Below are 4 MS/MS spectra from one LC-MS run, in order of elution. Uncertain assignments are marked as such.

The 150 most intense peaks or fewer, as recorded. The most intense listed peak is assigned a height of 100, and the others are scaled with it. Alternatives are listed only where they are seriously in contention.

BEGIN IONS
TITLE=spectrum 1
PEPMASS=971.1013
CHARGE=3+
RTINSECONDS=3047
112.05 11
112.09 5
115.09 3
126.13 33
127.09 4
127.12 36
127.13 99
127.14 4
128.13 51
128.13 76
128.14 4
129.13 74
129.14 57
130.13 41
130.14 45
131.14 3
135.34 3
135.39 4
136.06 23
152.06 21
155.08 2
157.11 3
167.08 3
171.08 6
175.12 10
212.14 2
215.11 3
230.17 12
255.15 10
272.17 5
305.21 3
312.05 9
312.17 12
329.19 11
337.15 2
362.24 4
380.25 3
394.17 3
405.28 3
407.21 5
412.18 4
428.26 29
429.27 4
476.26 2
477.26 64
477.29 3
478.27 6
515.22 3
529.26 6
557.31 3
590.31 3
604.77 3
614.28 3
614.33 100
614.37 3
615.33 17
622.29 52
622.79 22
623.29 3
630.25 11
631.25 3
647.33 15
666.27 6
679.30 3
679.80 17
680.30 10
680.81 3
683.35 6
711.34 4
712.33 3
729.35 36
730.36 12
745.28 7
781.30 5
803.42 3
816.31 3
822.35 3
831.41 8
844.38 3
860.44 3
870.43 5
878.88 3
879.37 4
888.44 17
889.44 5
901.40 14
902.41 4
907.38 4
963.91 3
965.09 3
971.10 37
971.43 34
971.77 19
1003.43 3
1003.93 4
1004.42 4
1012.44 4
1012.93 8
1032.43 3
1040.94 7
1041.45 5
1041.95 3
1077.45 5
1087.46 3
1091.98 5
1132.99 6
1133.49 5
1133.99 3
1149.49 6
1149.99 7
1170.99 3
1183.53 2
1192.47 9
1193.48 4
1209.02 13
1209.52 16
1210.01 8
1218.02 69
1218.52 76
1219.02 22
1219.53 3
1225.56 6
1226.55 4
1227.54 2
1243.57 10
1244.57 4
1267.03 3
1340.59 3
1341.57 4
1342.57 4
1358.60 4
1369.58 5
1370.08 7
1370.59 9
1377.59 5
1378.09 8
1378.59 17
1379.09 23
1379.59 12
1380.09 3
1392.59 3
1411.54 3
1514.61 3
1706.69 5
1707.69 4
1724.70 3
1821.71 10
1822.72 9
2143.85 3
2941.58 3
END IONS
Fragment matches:
112.09 Imm-R-17
126.13 reporter
127.09 int. GP-28
127.12 reporter
127.13 reporter
127.14 reporter
128.13 reporter
128.13 reporter
128.14 reporter
129.13 reporter
129.14 reporter
130.13 reporter
130.14 reporter
131.14 reporter
155.08 int. GP
157.11 y1-18
171.08 int. P(ox)G
175.12 y1
255.15 y2-17
272.17 y2
305.21 whole tag
312.17 y3-17
329.19 y3
362.24 b1
412.18 int. P(ox)GPSG
428.26 y4
429.27 y4 M+1
477.26 b2
478.27 b2 M+1
529.26 y10(2+)
557.31 y5
590.31 b3
614.33 y6
615.33 y6 M+1
622.29 y12(2+)
622.79 y12(2+) M+1
623.29 y12(2+) M+2
647.33 b4
679.80 y13(2+)
680.30 y13(2+) M+1
680.81 y13(2+) M+2
711.34 y7-18
712.33 y7-17
729.35 y7
730.36 y7 M+1
803.42 a6
822.35 y16(2+)
831.41 b6
844.38 y8
860.44 a7
870.43 b7-18
878.88 y17(2+)
879.37 y17(2+) M+1
888.44 b7
889.44 b7 M+1
901.40 y9
902.41 y9 M+1
907.38 y18(2+)
963.91 y19(2+)
965.09 prec-18(3+)
971.10 prec(3+)
971.43 prec(3+) M+1
971.77 prec(3+) M+2
1003.43 y20-18(2+)
1003.93 y20-18(2+) M+1
1004.42 y20-18(2+) M+2
1012.44 y20(2+)
1012.93 y20(2+) M+1
1032.43 y21-17(2+)
1040.94 y21(2+)
1041.45 y21(2+) M+1
1041.95 y21(2+) M+2
1091.98 b20(2+)
1132.99 y23(2+)
1133.49 y23(2+) M+1
1133.99 y23(2+) M+2
1149.49 b21(2+)
1149.99 b21(2+) M+1
1209.02 y25-18(2+)
1209.52 y25-18(2+) M+1
1210.01 y25-18(2+) M+2
1218.02 y25(2+)
1218.52 y25(2+) M+1
1219.02 y25(2+) M+2
1219.53 y25(2+) M+3
1225.56 y12-18
1243.57 y12
1244.57 y12 M+1
1267.03 y26-17(2+)
1340.59 y13-18
1341.57 y13-17
1342.57 y13-17 M+1
1358.60 y13
Match: (tmtpro)-GDP(ox)GPSGPP(ox)GP(ox)P(ox)GDDGERGDDGEVGPR
Certainty: 0.75
Measured neutral mass: 2910.282 Da

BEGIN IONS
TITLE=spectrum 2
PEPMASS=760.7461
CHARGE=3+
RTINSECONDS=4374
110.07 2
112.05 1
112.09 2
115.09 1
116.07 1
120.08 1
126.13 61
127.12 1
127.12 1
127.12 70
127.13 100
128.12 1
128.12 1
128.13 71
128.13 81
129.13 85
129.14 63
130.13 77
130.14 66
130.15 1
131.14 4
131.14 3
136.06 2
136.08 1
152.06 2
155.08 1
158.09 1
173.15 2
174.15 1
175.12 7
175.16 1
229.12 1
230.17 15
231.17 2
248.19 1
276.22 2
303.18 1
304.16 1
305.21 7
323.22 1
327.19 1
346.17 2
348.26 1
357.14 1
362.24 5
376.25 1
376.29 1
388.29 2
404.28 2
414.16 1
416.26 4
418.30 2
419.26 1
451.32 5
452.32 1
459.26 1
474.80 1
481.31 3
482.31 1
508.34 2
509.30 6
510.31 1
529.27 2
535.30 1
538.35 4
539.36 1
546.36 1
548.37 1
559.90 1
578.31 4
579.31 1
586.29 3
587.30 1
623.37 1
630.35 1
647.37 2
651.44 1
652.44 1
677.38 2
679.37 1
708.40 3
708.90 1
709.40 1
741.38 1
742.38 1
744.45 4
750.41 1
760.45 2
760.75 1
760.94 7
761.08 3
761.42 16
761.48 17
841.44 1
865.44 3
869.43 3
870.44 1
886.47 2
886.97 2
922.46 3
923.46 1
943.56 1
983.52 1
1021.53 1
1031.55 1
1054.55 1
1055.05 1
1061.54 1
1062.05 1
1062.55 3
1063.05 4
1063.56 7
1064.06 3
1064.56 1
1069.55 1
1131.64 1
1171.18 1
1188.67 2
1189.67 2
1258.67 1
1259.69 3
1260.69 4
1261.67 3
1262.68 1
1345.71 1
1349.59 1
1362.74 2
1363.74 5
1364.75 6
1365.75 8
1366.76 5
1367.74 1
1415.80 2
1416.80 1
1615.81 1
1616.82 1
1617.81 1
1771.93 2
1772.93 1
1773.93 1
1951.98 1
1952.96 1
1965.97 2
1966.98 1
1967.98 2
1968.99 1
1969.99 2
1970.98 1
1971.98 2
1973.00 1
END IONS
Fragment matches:
112.09 Imm-R-17
120.08 Imm-F
126.13 reporter
127.12 reporter
127.12 reporter
127.12 reporter
127.13 reporter
128.12 reporter
128.13 reporter
128.13 reporter
129.13 reporter
129.14 reporter
130.13 reporter
130.14 reporter
130.15 reporter
131.14 reporter
131.14 reporter
158.09 y1-17
175.12 y1
304.16 y2
305.21 whole tag
357.14 int. P(ox)GAD
362.24 b1
414.16 int. P(ox)GADG
481.31 a2
482.31 a2 M+1
509.30 b2
510.31 b2 M+1
529.27 y5
586.29 y6
587.30 y6 M+1
630.35 y10(2+)
679.37 b4
708.40 y12(2+)
708.90 y12(2+) M+1
709.40 y12(2+) M+2
750.41 b5
760.75 prec(3+)
865.44 b6
886.47 y16(2+)
886.97 y16(2+) M+1
922.46 b7
923.46 b7 M+1
1021.53 b8
1131.64 y8
1188.67 y9
1189.67 y9 M+1
1415.80 y12
1416.80 y12 M+1
1771.93 y16
1772.93 y16 M+1
1773.93 y16 M+2
Match: (tmtpro)-GFP(ox)GADGVAGP(ox)K(tmtpro)GPAGER
Certainty: 0.75
Measured neutral mass: 2279.216 Da

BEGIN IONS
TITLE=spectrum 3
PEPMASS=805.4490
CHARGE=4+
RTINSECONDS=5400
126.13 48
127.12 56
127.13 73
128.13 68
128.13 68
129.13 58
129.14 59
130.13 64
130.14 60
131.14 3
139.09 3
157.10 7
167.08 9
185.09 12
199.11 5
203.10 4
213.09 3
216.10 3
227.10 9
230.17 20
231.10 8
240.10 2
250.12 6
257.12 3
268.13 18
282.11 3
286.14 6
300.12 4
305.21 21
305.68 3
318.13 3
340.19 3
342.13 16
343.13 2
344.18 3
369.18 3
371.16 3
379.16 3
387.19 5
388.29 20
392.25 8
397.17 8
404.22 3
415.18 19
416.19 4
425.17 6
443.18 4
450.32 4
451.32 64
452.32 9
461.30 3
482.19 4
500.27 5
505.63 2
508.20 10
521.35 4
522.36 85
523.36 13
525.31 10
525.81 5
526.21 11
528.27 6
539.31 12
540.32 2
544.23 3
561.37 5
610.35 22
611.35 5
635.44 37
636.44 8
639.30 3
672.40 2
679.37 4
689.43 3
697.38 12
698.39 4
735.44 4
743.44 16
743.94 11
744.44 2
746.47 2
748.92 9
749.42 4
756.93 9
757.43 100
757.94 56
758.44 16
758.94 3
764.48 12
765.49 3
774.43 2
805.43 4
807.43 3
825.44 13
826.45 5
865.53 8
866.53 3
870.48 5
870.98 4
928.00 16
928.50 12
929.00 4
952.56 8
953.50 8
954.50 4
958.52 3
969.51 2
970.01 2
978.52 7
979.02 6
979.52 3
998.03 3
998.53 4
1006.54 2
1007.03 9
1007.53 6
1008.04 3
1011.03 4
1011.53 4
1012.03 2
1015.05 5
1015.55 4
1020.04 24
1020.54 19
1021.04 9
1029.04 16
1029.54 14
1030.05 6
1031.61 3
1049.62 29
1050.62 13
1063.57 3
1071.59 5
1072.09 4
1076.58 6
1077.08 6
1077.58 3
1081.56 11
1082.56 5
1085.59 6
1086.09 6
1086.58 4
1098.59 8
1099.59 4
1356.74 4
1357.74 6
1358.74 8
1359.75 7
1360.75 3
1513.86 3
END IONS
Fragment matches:
126.13 reporter
127.12 reporter
127.13 reporter
128.13 reporter
128.13 reporter
129.13 reporter
129.14 reporter
130.13 reporter
130.14 reporter
131.14 reporter
157.10 int. PS-28
167.08 int. PS-18
185.09 int. PS
199.11 int. PE-28
203.10 int. TT
213.09 int. TE-18
216.10 int. SQ
227.10 int. PE
231.10 int. TE
257.12 int. QQ
268.13 int. PST-18
286.14 int. PST
300.12 int. DTT-18
305.21 whole tag
318.13 int. DTT
342.13 int. PED
343.13 int. PED M+1
344.18 int. TEL
392.25 b1
415.18 int. PSTE
416.19 int. PSTE M+1
443.18 int. PEDT
451.32 y1
452.32 y1 M+1
522.36 y2
523.36 y2 M+1
525.31 y7(2+)
525.81 y7(2+) M+1
528.27 int. PSTEL
539.31 b2
540.32 b2 M+1
544.23 int. PEDTT
561.37 int. QK(tmtpro)
610.35 b3
611.35 b3 M+1
635.44 y3
636.44 y3 M+1
679.37 b4-18
689.43 int. QQK(tmtpro)
697.38 b4
698.39 b4 M+1
746.47 y4-18
748.92 b8-17(2+)
749.42 b8-17(2+) M+1
757.43 b8(2+)
757.94 b8(2+) M+1
758.44 b8(2+) M+2
758.94 b8(2+) M+3
764.48 y4
765.49 y4 M+1
774.43 int. K(tmtpro)PED
807.43 b5-18
825.44 b5
826.45 b5 M+1
865.53 y5
866.53 y5 M+1
870.48 b10(2+)
870.98 b10(2+) M+1
928.00 b11(2+)
928.50 b11(2+) M+1
929.00 b11(2+) M+2
952.56 y6
953.50 b6
954.50 b6 M+1
969.51 b12-18(2+)
970.01 b12-18(2+) M+1
978.52 b12(2+)
979.02 b12(2+) M+1
979.52 b12(2+) M+2
1020.04 b13-18(2+)
1020.54 b13-18(2+) M+1
1021.04 b13-18(2+) M+2
1029.04 b13(2+)
1029.54 b13(2+) M+1
1030.05 b13(2+) M+2
1031.61 y7-18
1049.62 y7
1050.62 y7 M+1
1076.58 b14-18(2+)
1077.08 b14-18(2+) M+1
1077.58 b14-18(2+) M+2
1081.56 b7
1082.56 b7 M+1
1085.59 b14(2+)
1086.09 b14(2+) M+1
1086.58 b14(2+) M+2
1513.86 b8
Match: (tmtpro)-SFASQQQK(tmtpro)PEDTTIPSTELAK(tmtpro)
Certainty: 0.99
Mods: a TMTpro tag on the N-terminus, a TMTpro tag on K8 and a TMTpro tag on K21
Theoretical neutral mass: 3217.7652 Da
Matched intensity: 84%
Bond coverage: 19 of 20
Measured neutral mass: 3217.767 Da

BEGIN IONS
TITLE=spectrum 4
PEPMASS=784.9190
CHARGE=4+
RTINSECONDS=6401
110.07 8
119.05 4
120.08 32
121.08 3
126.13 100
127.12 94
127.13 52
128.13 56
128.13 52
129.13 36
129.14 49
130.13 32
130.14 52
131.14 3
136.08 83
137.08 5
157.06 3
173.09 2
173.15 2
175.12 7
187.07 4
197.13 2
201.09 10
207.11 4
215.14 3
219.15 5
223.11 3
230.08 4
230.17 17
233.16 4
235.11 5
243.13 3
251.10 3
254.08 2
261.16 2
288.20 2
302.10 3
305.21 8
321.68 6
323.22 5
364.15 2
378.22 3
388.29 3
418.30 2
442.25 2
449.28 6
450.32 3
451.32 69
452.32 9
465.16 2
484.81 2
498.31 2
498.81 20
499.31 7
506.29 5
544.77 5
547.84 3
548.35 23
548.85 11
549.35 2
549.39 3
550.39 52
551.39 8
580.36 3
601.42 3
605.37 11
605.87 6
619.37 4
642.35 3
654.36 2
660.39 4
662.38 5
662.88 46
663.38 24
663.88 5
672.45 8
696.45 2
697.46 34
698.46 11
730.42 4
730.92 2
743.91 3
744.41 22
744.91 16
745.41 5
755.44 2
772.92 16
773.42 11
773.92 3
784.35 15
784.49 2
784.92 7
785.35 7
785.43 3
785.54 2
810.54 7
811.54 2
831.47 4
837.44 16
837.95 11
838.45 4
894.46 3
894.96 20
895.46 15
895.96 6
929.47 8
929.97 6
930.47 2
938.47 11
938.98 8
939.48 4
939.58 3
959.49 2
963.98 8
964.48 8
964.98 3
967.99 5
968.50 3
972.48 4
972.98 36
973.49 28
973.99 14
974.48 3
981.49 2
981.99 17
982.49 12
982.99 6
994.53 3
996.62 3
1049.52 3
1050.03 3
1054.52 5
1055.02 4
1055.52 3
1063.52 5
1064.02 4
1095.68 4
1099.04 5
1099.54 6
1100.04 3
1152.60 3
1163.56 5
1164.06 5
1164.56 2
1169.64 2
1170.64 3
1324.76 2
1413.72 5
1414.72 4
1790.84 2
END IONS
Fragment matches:
120.08 Imm-F
121.08 Imm-F M+1
126.13 reporter
127.12 reporter
127.13 reporter
128.13 reporter
128.13 reporter
129.13 reporter
129.14 reporter
130.13 reporter
130.14 reporter
131.14 reporter
136.08 Imm-Y
137.08 Imm-Y M+1
173.09 int. AE-28
187.07 int. GE
201.09 int. AE
207.11 int. YA-28
215.14 int. EL-28
223.11 int. SY-28
230.08 int. ND
233.16 int. LF-28
235.11 int. YA
243.13 int. EL
251.10 int. SY
261.16 int. LF
302.10 int. GED
305.21 whole tag
364.15 int. YAE
449.28 b2(2+)
451.32 y1
452.32 y1 M+1
465.16 int. DYGE
498.81 b3(2+)
499.31 b3(2+) M+1
548.35 b4(2+)
548.85 b4(2+) M+1
549.35 b4(2+) M+2
550.39 y2
551.39 y2 M+1
605.37 b5(2+)
605.87 b5(2+) M+1
654.36 b6-17(2+)
662.88 b6(2+)
663.38 b6(2+) M+1
663.88 b6(2+) M+2
697.46 y3
698.46 y3 M+1
744.41 b7(2+)
744.91 b7(2+) M+1
745.41 b7(2+) M+2
772.92 b8(2+)
773.42 b8(2+) M+1
773.92 b8(2+) M+2
810.54 y4
811.54 y4 M+1
837.44 b9(2+)
837.95 b9(2+) M+1
838.45 b9(2+) M+2
894.96 b10(2+)
895.46 b10(2+) M+1
895.96 b10(2+) M+2
929.47 b11-18(2+)
929.97 b11-18(2+) M+1
930.47 b11-18(2+) M+2
938.47 b11(2+)
938.98 b11(2+) M+1
939.48 b11(2+) M+2
939.58 y5
972.98 b12-18(2+)
973.49 b12-18(2+) M+1
973.99 b12-18(2+) M+2
974.48 b12-18(2+) M+3
981.99 b12(2+)
982.49 b12(2+) M+1
982.99 b12(2+) M+2
996.62 b3
1054.52 b13-18(2+)
1055.02 b13-18(2+) M+1
1055.52 b13-18(2+) M+2
1063.52 b13(2+)
1064.02 b13(2+) M+1
1095.68 b4
1099.04 b14(2+)
1099.54 b14(2+) M+1
1100.04 b14(2+) M+2
1163.56 b15(2+)
1164.06 b15(2+) M+1
1164.56 b15(2+) M+2
1324.76 b6
Match: (tmtpro)-C(cam)K(tmtpro)VVNDYGEDSSYAELFVK(tmtpro) via the M+1 peak
Certainty: 0.99
Mods: a TMTpro tag on the N-terminus, carbamidomethylation on C1, a TMTpro tag on K2 and a TMTpro tag on K19
Theoretical neutral mass: 3134.6416 Da
Matched intensity: 85%
Bond coverage: 17 of 18
Measured neutral mass: 3135.647 Da (M+1 peak)

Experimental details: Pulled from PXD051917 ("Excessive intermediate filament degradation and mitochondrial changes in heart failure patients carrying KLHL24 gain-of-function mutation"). The biological source of the sample is Homo sapiens. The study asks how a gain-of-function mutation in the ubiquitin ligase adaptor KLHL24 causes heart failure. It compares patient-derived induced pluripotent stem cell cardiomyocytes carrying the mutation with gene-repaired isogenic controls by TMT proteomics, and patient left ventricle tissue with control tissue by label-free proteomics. Peptides were produced with trypsin as the protease. Run on Orbitrap Exploris 480, fragmented with HCD.